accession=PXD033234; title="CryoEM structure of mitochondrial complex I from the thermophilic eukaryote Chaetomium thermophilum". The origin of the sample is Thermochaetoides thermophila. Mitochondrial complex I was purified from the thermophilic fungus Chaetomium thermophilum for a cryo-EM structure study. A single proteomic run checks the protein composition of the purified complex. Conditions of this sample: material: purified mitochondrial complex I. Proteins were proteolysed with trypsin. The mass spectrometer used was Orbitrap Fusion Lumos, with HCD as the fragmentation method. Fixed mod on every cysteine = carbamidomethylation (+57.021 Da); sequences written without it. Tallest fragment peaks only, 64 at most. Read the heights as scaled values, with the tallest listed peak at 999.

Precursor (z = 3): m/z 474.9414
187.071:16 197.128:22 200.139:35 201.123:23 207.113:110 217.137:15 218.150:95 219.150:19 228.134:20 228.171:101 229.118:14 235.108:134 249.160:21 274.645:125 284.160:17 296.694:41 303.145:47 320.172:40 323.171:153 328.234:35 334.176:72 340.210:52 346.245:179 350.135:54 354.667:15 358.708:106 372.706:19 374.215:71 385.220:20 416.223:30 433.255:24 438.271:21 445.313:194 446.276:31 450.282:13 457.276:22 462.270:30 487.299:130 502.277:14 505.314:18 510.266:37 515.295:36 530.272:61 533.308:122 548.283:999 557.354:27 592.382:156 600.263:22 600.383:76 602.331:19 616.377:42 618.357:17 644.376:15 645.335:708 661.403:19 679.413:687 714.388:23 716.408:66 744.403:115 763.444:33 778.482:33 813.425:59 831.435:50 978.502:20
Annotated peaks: 218.150 [y2 +AK]; 346.245 [y3 +K]; 445.313 [y4 +V]; 592.382 [y5 +F]; 296.694 [y5^2]; 679.413 [y6 +S]; 340.210 [y6^2]; 778.482 [y7 +V]; 438.271 [y8^2 +P]; 320.172 [b2 +YR]; 433.255 [b3 +L]; 548.283 [b4 +D]; 274.645 [b4^2]; 645.335 [b5 +P]; 323.171 [b5^2]; 744.403 [b6 +V]; 372.706 [b6^2]; 831.435 [b7 +S]; 416.223 [b7^2]; 978.502 [b8 +F]; 200.139 [y2-H2O]; 201.123 [y2-NH3]; 328.234 [y3-H2O]; 661.403 [y6-H2O]; 303.145 [b2-NH3]; 530.272 [b4-H2O]; 813.425 [b7-H2O]; 716.408 [a6]; 197.128 [int(PV)]; 207.113 [int(SF-CO)]; 228.171 [int(VK)]; 229.118 [int(LD)]; 235.108 [int(SF)]; 284.160 [int(PVS)]; 334.176 [int(VSF)]; 385.220 [int(RLD)]; 446.276 [int(FVKA)]; 462.270 [int(SFVK)]
Sequences that fit:
1. YRLDPVSFVKAK - very high
Mods: none
Formula: C67H107N17O17
Calculated mass: 1421.8031 Da
Precursor mass error: -0.5 ppm
Protein: Mitochondrial outer membrane protein porin (CTHT_0063120, G0SEB1)
Protein positions: 225-236
Species: Chaetomium thermophilum
Measured neutral mass: 1421.802 Da
Order taken from the database: Y1-R2, A11-K12
Likely also present: DAYILGAAR (2+), giving 187.071 [b2]; 350.135 [b3]; 374.215 [y4]; 487.299 [y5]; 600.383 [y6]; 763.444 [y7]